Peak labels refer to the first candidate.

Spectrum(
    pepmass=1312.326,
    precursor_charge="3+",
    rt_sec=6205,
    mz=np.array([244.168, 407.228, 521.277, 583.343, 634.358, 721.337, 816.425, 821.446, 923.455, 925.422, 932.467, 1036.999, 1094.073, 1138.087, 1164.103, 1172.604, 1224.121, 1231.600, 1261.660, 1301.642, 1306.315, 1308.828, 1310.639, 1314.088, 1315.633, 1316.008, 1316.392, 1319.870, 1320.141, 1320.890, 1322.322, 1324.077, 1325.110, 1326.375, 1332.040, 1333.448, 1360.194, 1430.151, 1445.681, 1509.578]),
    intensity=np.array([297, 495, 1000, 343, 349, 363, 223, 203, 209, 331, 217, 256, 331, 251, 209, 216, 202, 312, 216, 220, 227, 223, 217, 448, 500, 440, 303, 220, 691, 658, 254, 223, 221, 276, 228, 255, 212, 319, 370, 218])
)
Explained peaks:
  244.168 y2
  407.228 y3
  521.277 y4
  634.358 y5
  925.422 y7
  1036.999 y17(2+)
  1315.633 y22(2+)
  721.337 b6
  1172.604 b22(2+)
  816.425 b7-H2O
  1306.315 precursor-H2O(3+)
  583.343 internal-PLLSAT
Potential peptides:
1) DYISEIITIAADHFTTAPLLSATC(+57.02)LYEC(+57.02)MLNYPK	90%
Calculated monoisotopic mass: 3933.8879 Da; Intensity explained: 36%; Cleavages seen: 9 of 33; Precursor neutral mass: 3933.956 Da; Order not fixed by the main ion series: D1-I6, I7-D12, H13-A17, P18-A22, T23-E27, C28-M29, P33-K34

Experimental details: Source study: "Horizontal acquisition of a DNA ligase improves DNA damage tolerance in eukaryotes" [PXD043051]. Sampled organism(s): Adineta vaga. Conditions of this sample: material: whole animal soluble protein extract. The proteins had been digested by trypsin. The instrument used was timsTOF Pro.